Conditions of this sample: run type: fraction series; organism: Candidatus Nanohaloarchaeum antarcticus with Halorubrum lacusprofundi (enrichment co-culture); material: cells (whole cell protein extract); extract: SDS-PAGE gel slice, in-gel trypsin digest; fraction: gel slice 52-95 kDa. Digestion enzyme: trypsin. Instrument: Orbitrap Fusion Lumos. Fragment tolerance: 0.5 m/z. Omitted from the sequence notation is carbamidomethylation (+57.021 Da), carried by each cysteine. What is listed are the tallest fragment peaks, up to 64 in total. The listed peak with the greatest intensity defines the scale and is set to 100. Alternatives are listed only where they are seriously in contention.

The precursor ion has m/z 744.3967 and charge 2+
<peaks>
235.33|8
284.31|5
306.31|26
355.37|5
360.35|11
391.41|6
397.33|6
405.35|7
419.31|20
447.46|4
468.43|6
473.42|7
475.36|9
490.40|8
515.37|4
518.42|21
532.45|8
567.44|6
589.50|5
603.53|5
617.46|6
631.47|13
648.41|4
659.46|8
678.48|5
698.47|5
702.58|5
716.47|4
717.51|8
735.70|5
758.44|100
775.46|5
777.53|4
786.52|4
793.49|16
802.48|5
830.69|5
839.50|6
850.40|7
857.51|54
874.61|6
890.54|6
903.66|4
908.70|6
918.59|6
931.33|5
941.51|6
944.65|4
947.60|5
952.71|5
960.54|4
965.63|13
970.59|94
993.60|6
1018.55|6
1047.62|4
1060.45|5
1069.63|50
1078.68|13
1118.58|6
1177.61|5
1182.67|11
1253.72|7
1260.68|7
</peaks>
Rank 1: AYALVIVPADDAGGR
Est. probability: 99%
PTMs: none
Molecular formula: C66H106N18O21
Calculated mass: 1486.7780 Da
Intensity explained: 62%
Backbone bonds with an ion: 8 of 14
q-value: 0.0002
Measured neutral mass: 1486.779 Da
Matched peaks: 235.33 (b2) | 306.31 (b3) | 360.35 (y4) | 391.41 (a4) | 419.31 (b4) | 475.36 (y5) | 490.40 (a5) | 518.42 (b5) | 603.53 (a6) | 631.47 (b6) | 702.58 (a7) | 758.44 (y8) | 839.50 (y9-H2O) | 857.51 (y9) | 970.59 (y10) | 1069.63 (y11) | 1182.67 (y12) | 1253.72 (y13)